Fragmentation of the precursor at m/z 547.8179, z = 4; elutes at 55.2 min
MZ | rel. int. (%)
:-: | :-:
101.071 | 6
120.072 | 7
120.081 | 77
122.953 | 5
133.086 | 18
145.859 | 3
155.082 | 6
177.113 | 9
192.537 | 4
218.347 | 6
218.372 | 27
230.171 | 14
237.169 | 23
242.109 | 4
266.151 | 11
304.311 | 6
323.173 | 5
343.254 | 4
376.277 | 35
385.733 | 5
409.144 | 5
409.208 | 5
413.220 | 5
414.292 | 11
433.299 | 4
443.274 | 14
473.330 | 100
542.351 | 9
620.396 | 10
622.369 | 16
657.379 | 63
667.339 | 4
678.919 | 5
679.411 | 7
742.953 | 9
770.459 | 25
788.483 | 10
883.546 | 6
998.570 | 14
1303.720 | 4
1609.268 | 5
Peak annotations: y1 +K[+229.1629] at 376.277; y2 +P at 473.330; y2²⁺ at 237.169; y3 +F at 620.396; y5 +PA at 788.483; y6²⁺ +P at 443.274; b2 +[+229.1629]-AL at 414.292; b3 +Q at 542.351; b4 +D at 657.379; b5 +I at 770.459; b6 +L at 883.546; b7 +D at 998.570; b10 +FTG at 1303.720; internal GP at 155.082; internal PPA at 266.151; internal GPPA at 323.173; internal PPAF at 413.220; immonium Q at 101.071; immonium F at 120.081; cleaved tag at 230.171
Assignment: [+229.1629]-ALQDILDFTGPPAFPK[+229.1629], probability 99%
Elemental formula: C98[13C]8H164N20[15N]2O27; Precursor error: +3.6 ppm; Intensity explained: 74%; Bonds covered: 11 of 15; Protein match: MAP7 domain-containing protein 2 (Map7d2, D4A4L4); Position in protein: 716-731; Organism: Rattus norvegicus; Observed mass: 2187.242 Da

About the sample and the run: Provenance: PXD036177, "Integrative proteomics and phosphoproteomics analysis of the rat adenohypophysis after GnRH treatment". Origin (species): Rattus norvegicus. Experimental condition: material: adenohypophysis; multiplexed conditions: negative control and GnRH (gonadorelin) treated. Digestion enzyme: trypsin. Which instrument and fragmentation? Q Exactive HF and HCD.